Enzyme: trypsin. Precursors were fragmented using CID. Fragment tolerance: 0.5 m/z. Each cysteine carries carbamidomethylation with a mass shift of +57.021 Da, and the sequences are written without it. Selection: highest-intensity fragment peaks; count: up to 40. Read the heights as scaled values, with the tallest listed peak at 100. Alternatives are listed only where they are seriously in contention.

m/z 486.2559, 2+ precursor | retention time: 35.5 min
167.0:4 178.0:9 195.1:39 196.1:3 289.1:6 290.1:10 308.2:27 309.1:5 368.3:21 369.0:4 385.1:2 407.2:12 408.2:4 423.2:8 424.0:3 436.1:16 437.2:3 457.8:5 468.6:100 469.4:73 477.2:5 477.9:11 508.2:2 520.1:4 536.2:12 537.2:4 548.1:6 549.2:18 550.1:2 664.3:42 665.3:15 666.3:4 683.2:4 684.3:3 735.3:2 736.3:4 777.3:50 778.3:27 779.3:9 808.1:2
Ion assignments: 289.1 [y3] | 436.1 [y4] | 549.2 [y5] | 664.3 [y6] | 777.3 [y7] | 457.8 [y8++] | 195.1 [b2] | 308.2 [b3] | 423.2 [b4] | 536.2 [b5] | 683.2 [b6] | 178.0 [b2-NH3] | 290.1 [b3-H2O] | 167.0 [a2] | 508.2 [a5] | 477.2 [prec-H2O++] | 437.2 [y4 isotope] | 537.2 [b5 isotope] | 550.1 [y5 isotope] | 778.3 [y7 isotope]
Possible sequences:
1. GHLDIFGGR (99%)
Modified residues: none
Chemical formula: C43H66N14O12
Monoisotopic mass: 970.4985 Da
Precursor mass error: -1.3 ppm
Explained intensity: 50%
Precursor neutral mass: 970.497 Da